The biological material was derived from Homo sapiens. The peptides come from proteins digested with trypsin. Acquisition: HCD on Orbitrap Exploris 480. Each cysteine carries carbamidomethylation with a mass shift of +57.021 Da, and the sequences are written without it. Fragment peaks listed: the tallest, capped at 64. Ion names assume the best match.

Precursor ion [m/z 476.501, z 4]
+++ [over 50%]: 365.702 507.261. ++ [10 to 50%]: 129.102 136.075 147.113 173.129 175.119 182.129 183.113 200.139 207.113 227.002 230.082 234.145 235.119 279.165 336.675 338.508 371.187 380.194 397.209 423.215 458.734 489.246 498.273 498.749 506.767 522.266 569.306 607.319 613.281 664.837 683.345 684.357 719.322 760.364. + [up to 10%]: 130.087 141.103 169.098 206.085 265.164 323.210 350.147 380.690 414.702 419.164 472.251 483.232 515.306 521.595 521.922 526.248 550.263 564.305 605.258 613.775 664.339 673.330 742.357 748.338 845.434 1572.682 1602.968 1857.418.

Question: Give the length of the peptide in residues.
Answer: A total of 17 residues.

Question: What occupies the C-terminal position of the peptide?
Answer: That is arginine (R).

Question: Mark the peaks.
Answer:
ion	m/z
internal PA-CO	141.103
internal PA	169.098
y1	175.119
a2	200.139
internal PH	235.119
b5-H2O²⁺	279.165
b3-H2O	323.210
b6-H2O²⁺	336.675
y9³⁺	338.508
internal PHD	350.147
y6²⁺	365.702
b7-H2O²⁺	380.194
internal LPAN(+0.98)	397.209
y7-NH3²⁺	414.702
y7²⁺	423.215
y8²⁺	458.734
y13³⁺	489.246
y9-NH3²⁺	498.749
y9²⁺	507.261
y4	515.306
y14³⁺	521.595
internal PHDSL	550.263
y11²⁺	607.319
y12²⁺	664.837
b6-NH3	673.330
b7-NH3	760.364

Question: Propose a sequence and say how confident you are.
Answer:
1. QVLPHDSLPAN(+0.98)SQPSRR: 0.98

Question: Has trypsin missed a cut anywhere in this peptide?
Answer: The peptide has 1, after R16.

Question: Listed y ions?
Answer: y1, y4, y6, y7, y8, y9, y11, y12, y13 and y14.

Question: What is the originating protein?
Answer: Histone acetyltransferase KAT6A (KAT6A, Q92794), residues 849 to 865.